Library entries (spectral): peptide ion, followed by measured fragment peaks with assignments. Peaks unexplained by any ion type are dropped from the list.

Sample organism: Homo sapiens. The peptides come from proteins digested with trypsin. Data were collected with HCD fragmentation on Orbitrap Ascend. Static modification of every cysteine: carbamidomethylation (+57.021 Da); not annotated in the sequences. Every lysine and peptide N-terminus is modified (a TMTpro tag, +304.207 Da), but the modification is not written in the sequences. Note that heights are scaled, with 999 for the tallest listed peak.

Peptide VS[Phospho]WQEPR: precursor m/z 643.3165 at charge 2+
158.092 16 y1-17
175.119 51 y1
254.161 10 y2-18
255.145 66 y2-17
272.171 301 y2
305.213 10 tag ion
376.287 14 a1
404.282 33 b1
473.304 38 b2-98
529.273 10 y4
594.327 999 parent-98(2+)
659.383 26 b3-98
715.351 50 y5
784.373 25 y6-98
787.441 40 b4-98
916.483 146 b5-98
1014.462 12 b5
Confidence in the match: confident

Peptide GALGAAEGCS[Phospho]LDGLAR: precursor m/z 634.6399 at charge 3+
158.092 38 y1-17
173.092 65 internal AE-28
175.119 192 y1
201.087 155 internal AE
218.059 27 internal GC
229.129 39 y2-17
246.156 265 y2
258.108 36 internal AEG
357.200 66 y7-98(2+)
359.239 55 y3
362.235 47 b1
405.278 53 a2
416.261 551 y4
433.273 347 b2
486.204 27 y8(2+)
518.362 43 a3
531.288 463 y5
546.357 223 b3
603.378 999 b4
644.372 168 y6
646.421 130 a5
674.415 962 b5
713.393 293 y7-98
717.456 36 a6
745.452 494 b6
811.370 122 y7
846.499 40 a7
873.423 157 y8-98
874.493 227 b7
930.444 430 y9-98
931.517 97 b8
1028.421 181 y9
1059.486 155 y10-98
1130.521 60 y11-98
1139.452 79 y10-18
1228.499 31 y11
Confidence in the match: confident

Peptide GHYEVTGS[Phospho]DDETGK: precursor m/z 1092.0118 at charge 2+
305.213 232 tag ion
362.235 520 b1
451.320 255 y1
471.300 238 a2
499.295 796 b2
508.342 493 y2
609.389 470 y3
634.363 318 a3
662.358 578 b3
720.423 270 y4-18
738.432 498 y4
791.401 999 b4
853.459 426 y5
862.474 113 a5
890.468 721 b5
968.485 201 y6
973.506 157 b6-18
974.511 170 b6-18 13C
991.513 242 b6
992.521 253 b6 13C
1037.505 165 y7-98
1083.506 179 parent-17(2+)
1094.527 430 y8-98
1095.533 438 y8-98 13C
1117.560 219 b8-98
1195.581 391 y9-98
1232.585 249 b9-98
1233.587 318 b9-98 13C
1294.648 126 y10-98
1347.616 272 b10-98
Confidence in the match: confident

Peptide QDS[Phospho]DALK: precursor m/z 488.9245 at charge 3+
282.705 51 y2(2+)
305.214 66 tag ion
405.278 20 a1
433.273 243 b1
451.320 999 y1
548.300 47 b2
564.404 308 y2
617.321 38 b3-98
635.441 34 y3
732.348 366 b4-98
803.385 413 b5-98
830.324 176 b4
873.367 26 a5
901.361 122 b5
Confidence in the match: confident

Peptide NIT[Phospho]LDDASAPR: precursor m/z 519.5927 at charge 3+
158.092 31 y1-17
159.076 45 internal AS
175.119 104 y1
229.118 44 internal LD
255.145 300 y2-17
272.171 168 y2
305.213 47 tag ion
326.182 38 y3-17
343.208 209 y3
391.262 51 a1
412.229 26 y4-18
419.257 932 b1
430.240 679 y4
464.229 26 y9-98(2+)
483.266 45 y5-18
486.931 95 parent-98(3+)
501.277 666 y5
504.346 110 a2
532.341 358 b2
598.294 38 y6-18
615.378 491 b3-98
616.304 676 y6
713.319 128 y7-18
728.462 77 b4-98
731.331 999 y7
843.490 84 b5-98
844.415 93 y8
927.452 133 y9-98
958.515 59 b6-98
Confidence in the match: confident